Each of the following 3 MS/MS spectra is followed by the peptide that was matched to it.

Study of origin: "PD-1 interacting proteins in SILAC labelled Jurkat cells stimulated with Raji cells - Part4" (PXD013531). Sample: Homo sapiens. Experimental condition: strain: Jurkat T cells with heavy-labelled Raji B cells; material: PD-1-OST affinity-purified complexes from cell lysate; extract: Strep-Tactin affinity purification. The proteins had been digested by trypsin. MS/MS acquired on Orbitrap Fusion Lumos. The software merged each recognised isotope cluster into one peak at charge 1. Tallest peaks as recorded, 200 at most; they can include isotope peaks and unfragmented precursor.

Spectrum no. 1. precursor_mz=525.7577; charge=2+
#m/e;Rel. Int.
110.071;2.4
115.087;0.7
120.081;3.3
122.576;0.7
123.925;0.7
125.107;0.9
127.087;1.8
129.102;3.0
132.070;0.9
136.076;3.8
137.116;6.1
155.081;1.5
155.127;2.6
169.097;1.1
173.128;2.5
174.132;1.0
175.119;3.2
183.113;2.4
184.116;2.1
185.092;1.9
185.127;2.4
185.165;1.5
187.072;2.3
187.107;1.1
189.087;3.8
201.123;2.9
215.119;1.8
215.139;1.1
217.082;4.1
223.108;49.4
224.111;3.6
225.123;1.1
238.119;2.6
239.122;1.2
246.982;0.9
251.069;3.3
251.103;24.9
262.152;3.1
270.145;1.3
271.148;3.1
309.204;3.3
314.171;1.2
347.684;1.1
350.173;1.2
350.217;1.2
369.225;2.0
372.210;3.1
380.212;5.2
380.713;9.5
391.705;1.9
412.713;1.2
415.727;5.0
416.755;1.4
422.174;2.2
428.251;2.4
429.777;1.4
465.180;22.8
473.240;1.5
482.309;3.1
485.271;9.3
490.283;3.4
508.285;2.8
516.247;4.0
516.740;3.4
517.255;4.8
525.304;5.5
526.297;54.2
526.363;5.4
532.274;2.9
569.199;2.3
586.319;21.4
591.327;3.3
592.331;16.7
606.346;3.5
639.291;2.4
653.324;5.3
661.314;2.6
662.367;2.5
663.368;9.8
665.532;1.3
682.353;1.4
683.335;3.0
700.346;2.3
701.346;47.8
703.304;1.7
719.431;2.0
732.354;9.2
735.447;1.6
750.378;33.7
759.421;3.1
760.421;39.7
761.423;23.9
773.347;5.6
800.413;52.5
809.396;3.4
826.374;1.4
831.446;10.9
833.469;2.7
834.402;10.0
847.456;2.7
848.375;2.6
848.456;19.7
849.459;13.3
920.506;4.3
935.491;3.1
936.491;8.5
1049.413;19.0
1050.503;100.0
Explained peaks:
185.13 y1+
428.25 y4+
485.27 y5+
586.32 y6+
701.35 y7+
800.41 y8+
251.10 b2+
350.17 b3+
683.34 y7-H2O+
391.71 y8-H2O++
473.24 y9-H2O++
848.38 b9-H2O+
223.11 a2+
1050.50 precursor+
136.08 imm Y
224.11 a2+ M+1
Best match: SYVDTGGVSR(+10) (prob. 0.99)
Molecular formula: C37[13C]6H69N9[15N]4O17; Error: -0.8 ppm; Bonds covered: 6 of 9; Organism: Homo sapiens

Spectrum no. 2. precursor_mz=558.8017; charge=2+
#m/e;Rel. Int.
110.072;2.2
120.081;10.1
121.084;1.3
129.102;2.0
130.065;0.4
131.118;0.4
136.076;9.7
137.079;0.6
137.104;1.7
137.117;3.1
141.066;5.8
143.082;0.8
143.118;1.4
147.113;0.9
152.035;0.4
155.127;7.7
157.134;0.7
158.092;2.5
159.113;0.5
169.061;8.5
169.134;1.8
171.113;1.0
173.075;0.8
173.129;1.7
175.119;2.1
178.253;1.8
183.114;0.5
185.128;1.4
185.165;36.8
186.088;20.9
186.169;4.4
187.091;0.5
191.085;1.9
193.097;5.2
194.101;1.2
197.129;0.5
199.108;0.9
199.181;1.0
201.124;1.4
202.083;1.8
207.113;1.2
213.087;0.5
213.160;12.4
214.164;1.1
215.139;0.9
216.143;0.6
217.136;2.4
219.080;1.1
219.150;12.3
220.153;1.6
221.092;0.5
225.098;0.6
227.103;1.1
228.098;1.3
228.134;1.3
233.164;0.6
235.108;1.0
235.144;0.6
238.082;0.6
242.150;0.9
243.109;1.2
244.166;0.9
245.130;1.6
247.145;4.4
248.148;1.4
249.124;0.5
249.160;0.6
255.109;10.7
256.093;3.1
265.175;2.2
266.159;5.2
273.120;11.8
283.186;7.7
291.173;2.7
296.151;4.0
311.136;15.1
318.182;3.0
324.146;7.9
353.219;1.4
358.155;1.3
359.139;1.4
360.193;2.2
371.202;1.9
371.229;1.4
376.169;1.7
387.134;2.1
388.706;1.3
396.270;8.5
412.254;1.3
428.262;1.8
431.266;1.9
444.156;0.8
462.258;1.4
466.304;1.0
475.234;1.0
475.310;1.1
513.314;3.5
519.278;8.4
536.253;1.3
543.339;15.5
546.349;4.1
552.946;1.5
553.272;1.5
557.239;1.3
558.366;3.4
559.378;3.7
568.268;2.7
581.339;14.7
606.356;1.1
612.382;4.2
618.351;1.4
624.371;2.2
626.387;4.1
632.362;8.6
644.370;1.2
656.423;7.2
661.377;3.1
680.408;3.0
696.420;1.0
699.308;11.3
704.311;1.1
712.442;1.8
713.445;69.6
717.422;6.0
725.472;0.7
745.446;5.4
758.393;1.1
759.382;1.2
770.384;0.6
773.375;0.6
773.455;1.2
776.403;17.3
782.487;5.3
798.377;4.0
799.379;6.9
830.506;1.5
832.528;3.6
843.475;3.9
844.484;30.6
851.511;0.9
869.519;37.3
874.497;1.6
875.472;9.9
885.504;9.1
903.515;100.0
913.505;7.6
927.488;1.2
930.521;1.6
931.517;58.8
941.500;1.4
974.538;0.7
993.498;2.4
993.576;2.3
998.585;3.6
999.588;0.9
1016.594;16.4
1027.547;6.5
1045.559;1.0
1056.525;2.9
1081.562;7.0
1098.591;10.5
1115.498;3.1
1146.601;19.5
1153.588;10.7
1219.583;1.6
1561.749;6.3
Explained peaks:
155.13 y1+
283.19 y2+
396.27 y3+
543.34 y4+
656.42 y5+
713.45 y6+
844.48 y7+
931.52 y8+
1045.56 y9+
186.09 b2+
273.12 b3+
137.12 y1-H2O+
265.18 y2-H2O+
266.16 y2-NH3+
696.42 y6-NH3+
913.51 y8-H2O+
1027.55 y9-H2O+
169.06 b2-NH3+
255.11 b3-H2O+
256.09 b3-NH3+
387.13 b4-NH3+
444.16 b5-NH3+
704.31 b7-NH3+
158.09 a2+
318.18 int. GLF
431.27 int. GLFL
120.08 imm F
121.08 imm F M+1
187.09 b2+ M+1
Best match: ANSMGLFLQK(+8) (prob. 0.99)
Molecular formula: C43[13C]6H81N11[15N]2O14S; Error: -0.0 ppm; Bonds covered: 9 of 9; Organism: Homo sapiens

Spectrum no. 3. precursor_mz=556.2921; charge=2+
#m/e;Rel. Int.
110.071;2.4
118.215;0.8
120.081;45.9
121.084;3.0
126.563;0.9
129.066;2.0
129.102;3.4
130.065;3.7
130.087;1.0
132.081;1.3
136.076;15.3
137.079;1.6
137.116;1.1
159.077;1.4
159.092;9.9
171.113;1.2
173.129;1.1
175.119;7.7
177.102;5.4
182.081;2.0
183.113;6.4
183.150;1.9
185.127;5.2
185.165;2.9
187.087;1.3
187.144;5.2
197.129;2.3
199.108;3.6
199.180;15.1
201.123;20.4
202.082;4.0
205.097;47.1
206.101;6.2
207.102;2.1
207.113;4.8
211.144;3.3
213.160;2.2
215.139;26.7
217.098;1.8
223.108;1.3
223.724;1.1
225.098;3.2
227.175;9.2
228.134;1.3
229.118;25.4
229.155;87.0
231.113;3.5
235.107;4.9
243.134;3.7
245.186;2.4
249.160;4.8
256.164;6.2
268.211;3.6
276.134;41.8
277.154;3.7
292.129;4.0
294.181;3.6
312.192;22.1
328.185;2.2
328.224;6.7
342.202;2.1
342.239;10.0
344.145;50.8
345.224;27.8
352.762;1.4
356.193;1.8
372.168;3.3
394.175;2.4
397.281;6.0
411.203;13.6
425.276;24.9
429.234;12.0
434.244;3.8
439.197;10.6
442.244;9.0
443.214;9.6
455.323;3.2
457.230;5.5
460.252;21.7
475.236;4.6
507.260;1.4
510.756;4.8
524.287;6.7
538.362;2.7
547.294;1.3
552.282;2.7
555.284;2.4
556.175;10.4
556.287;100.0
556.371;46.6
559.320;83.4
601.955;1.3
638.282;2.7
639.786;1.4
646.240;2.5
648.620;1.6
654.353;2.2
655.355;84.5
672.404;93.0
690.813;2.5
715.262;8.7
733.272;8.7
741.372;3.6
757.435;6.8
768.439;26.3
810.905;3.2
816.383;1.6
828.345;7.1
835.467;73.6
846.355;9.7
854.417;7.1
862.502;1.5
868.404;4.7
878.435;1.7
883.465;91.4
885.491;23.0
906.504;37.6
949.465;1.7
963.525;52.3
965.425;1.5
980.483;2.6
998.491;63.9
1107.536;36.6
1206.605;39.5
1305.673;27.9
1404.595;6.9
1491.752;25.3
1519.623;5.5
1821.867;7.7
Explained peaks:
185.13 y1+
256.16 y2+
442.24 y3+
655.36 y5+
328.19 y5++
768.44 y6+
883.47 y7+
998.49 y8+
229.12 b2+
344.15 b3+
457.23 b4+
980.48 y8-H2O+
201.12 a2+
429.23 a4+
372.17 int. NWA
443.21 int. DDLV
159.09 imm W
Best match: LDDLVNWAR(+10) (prob. 0.99)
Molecular formula: C43[13C]6H76N10[15N]4O15; Error: -0.1 ppm; Bonds covered: 7 of 8; Organism: Homo sapiens